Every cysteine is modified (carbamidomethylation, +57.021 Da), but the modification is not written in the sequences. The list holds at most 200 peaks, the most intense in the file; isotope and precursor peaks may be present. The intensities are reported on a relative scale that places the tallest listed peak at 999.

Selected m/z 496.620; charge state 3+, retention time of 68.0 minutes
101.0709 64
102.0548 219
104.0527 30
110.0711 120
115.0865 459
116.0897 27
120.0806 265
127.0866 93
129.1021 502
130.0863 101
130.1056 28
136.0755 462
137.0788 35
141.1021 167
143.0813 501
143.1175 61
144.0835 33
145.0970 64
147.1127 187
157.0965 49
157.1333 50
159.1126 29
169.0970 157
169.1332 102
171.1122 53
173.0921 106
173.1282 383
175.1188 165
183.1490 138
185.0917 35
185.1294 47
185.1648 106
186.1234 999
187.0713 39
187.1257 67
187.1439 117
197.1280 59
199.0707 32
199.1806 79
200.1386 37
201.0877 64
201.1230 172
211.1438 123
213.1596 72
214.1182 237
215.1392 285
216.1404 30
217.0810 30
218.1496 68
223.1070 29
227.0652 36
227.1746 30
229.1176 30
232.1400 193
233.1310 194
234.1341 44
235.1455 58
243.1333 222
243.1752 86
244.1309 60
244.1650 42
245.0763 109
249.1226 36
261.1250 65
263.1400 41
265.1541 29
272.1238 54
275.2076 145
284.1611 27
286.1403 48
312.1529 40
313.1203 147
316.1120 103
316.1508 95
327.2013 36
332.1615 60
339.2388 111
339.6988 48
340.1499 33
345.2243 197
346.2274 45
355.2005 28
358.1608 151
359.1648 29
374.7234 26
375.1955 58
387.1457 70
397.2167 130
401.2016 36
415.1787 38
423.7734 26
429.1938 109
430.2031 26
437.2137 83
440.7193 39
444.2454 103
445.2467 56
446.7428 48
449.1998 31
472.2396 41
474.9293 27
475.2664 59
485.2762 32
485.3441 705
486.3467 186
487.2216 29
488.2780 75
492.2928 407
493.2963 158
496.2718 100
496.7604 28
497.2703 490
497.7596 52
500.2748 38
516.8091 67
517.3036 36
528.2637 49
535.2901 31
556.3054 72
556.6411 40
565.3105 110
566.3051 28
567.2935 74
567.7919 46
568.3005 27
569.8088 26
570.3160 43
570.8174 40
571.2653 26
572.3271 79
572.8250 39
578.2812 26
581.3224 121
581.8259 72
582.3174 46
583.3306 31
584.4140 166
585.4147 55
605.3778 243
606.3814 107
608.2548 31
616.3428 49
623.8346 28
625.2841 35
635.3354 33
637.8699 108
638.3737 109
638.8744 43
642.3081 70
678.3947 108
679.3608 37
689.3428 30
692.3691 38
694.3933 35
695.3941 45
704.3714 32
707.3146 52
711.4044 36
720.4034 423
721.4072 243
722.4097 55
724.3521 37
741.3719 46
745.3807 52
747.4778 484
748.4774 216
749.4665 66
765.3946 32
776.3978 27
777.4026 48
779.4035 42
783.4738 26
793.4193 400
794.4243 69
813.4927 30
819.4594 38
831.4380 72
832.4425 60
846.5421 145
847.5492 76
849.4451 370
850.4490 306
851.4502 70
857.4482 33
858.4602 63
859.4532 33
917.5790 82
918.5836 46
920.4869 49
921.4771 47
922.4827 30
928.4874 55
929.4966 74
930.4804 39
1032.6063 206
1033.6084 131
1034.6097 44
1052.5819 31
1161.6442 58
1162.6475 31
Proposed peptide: NVLEDAVYVPIKK
Conf.: almost certain
Modified residues: none | Calculated monoisotopic mass: 1486.8395 Da | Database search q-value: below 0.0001 | Protein's organism: Bacteroides intestinalis
Fragment matches:
* 147.1127 = y1
* 275.2076 = y2
* 485.3441 = y4
* 243.1752 = y4++
* 584.4140 = y5
* 747.4778 = y6
* 846.5421 = y7
* 423.7734 = y7++
* 917.5790 = y8
* 1032.6063 = y9
* 516.8091 = y9++
* 1161.6442 = y10
* 581.3224 = y10++
* 637.8699 = y11++
* 214.1182 = b2
* 327.2013 = b3
* 571.2653 = b5
* 642.3081 = b6
* 741.3719 = b7
* 129.1021 = y1-H2O
* 130.0863 = y1-NH3
* 572.3271 = y10-H2O++
* 678.3947 = y12-H2O++
* 625.2841 = b6-NH3
* 724.3521 = b7-NH3
* 186.1234 = a2
* 286.1403 = internal-DAV
* 316.1120 = internal-EDA
* 339.2388 = internal-PIK
* 340.1499 = internal-LED-H2O
* 358.1608 = internal-LED
* 415.1787 = internal-EDAV
* 429.1938 = internal-LEDA
* 449.1998 = internal-DAVY
* 102.0548 = imm. E
* 136.0755 = imm. Y
* 130.1056 = y1-H2O isotope
* 137.0788 = imm. Y isotope
* 187.1257 = a2 isotope
* 359.1648 = internal-LED isotope
* 486.3467 = y4 isotope
* 572.8250 = y10-H2O++ isotope
* 581.8259 = y10++ isotope
* 585.4147 = y5 isotope
* 638.3737 = y11++ isotope
* 638.8744 = y11++ 2nd isotope
* 748.4774 = y6 isotope
* 847.5492 = y7 isotope
* 918.5836 = y8 isotope
* 1033.6084 = y9 isotope
* 1034.6097 = y9 2nd isotope
* 1162.6475 = y10 isotope
Apparently also in the isolation window: AAEDLFIGR (2+), giving b2 143.0813, y1 175.1188, y2 232.1400, b3 272.1238, y3 345.2243, y4 492.2928, y5 605.3778, y6 720.4034, y7 849.4451, y8 920.4869

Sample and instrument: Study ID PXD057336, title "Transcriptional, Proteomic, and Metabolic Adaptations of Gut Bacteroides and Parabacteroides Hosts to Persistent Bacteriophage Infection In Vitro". Cleavage enzyme: trypsin. Recorded with HCD fragmentation (instrument: Orbitrap Exploris 480).